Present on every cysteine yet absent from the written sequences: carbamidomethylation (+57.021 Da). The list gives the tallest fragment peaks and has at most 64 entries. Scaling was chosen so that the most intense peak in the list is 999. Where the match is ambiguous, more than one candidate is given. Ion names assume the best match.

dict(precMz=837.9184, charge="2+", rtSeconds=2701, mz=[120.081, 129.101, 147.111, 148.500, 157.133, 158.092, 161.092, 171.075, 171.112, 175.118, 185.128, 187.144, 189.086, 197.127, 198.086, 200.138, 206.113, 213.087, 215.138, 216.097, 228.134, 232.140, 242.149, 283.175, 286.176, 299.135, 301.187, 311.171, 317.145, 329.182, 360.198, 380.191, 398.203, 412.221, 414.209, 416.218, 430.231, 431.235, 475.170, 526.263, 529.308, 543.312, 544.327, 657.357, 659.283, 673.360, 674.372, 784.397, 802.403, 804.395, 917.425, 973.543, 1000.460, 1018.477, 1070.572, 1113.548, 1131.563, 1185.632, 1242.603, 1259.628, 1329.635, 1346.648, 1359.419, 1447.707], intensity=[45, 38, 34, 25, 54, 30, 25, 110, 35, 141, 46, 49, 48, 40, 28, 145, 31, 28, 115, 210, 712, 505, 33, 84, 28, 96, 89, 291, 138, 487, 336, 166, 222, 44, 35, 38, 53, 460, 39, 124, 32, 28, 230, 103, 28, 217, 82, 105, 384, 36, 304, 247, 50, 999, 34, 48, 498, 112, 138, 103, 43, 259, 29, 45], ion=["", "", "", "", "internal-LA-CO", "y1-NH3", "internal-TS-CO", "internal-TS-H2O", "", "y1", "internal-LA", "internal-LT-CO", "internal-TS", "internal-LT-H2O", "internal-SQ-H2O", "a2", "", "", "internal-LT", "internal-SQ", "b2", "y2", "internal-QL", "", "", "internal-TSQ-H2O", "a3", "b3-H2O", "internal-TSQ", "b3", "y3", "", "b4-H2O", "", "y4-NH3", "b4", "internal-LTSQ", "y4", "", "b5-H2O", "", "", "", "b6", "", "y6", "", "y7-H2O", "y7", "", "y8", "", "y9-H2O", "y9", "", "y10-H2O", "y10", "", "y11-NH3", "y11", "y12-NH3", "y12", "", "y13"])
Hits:
1. [+43.0058]-ALTSQLTDEELAQGR | very high
PTMs: carbamylation on the N-terminus
Error: +0.1 ppm
Matched intensity: 85%
Cleavages seen: 12 of 14
From protein: NAD-dependent malic enzyme, mitochondrial (ME2, P23368)
Position in protein: 497-511
Protein's organism: Homo sapiens
Residues whose order the peaks leave open: A1-L2, E10-L11

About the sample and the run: Sample from Homo sapiens. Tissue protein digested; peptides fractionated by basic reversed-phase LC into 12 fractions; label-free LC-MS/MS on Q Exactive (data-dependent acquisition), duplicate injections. The sample: material: lung tissue; clinical group: lung squamous cell carcinoma tumor; method: label-free LC-MS/MS, Q Exactive, basic reversed-phase fractionation; fraction: bRPLC fraction 03. Protein digestion was performed with trypsin. Frag. method: HCD.